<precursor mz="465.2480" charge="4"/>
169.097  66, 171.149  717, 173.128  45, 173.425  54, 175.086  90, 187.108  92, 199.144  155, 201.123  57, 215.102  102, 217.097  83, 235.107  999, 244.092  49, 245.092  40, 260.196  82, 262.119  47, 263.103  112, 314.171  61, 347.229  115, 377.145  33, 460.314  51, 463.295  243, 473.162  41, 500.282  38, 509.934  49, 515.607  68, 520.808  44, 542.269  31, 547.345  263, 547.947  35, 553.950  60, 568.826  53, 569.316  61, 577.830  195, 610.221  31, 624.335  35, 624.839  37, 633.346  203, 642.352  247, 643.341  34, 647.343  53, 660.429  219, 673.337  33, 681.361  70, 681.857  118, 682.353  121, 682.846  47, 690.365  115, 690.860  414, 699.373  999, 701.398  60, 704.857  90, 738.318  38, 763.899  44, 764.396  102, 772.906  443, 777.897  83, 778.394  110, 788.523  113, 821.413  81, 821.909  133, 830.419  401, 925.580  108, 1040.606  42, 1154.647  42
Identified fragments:
  260.196 y2 +IK
  347.229 y3 +S
  460.314 y4 +L
  547.345 y5 +S
  660.429 y6 +I
  788.523 y7 +K
  925.580 y8 +H
  463.295 y8(2+)
  1040.606 y9 +D
  520.808 y9(2+)
  1154.647 y10 +N
  577.830 y10(2+)
  642.352 y11(2+) +E
  699.373 y12(2+) +N
  772.906 y13(2+) +F
  515.607 y13(3+)
  830.419 y14(2+) +D
  553.950 y14(3+)
  199.144 b2 +VV
  314.171 b3 +D
  568.826 y10-18(2+)
  569.316 y10-17(2+)
  633.346 y11-18(2+)
  690.365 y12-18(2+)
  690.860 y12-17(2+)
  763.899 y13-18(2+)
  764.396 y13-17(2+)
  821.413 y14-18(2+)
  821.909 y14-17(2+)
  171.149 a2
  173.128 int IS-28
  187.108 int VD-28
  201.123 int IS
  215.102 int VD
  235.107 int DF-28
  244.092 int NE
  262.119 int FN
  263.103 int DF
  377.145 int DFN
  473.162 int NEND
Top hit: VVDFNENDHKISLSIK (0.99)
Modifications: none | Formula: C82H132N22O27 | Monoisotopic mass: 1856.9632 Da | Mass error: -0.2 ppm | Share of listed intensity explained: 84% | Bonds covered: 13 of 15 | Organism: [Clostridium] asparagiforme | Measured neutral mass: 1856.963 Da | Order not fixed by the main ion series: I15-K16

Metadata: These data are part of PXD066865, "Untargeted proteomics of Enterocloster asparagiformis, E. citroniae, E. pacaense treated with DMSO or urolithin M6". Study of urolithin metabolism by gut Enterocloster species. Cultures of E. asparagiformis, E. citroniae and E. pacaense were treated with urolithin M6 or DMSO vehicle, and untargeted proteomics was used to find proteins induced by the urolithin, leading to a 10-hydroxy urolithin dehydroxylase operon (uxd). Sample details: material: cell lysate; treatment: vehicle (DMSO); time: 4 h. Proteins were subjected to digestion with trypsin. Spectra were acquired on Orbitrap Fusion.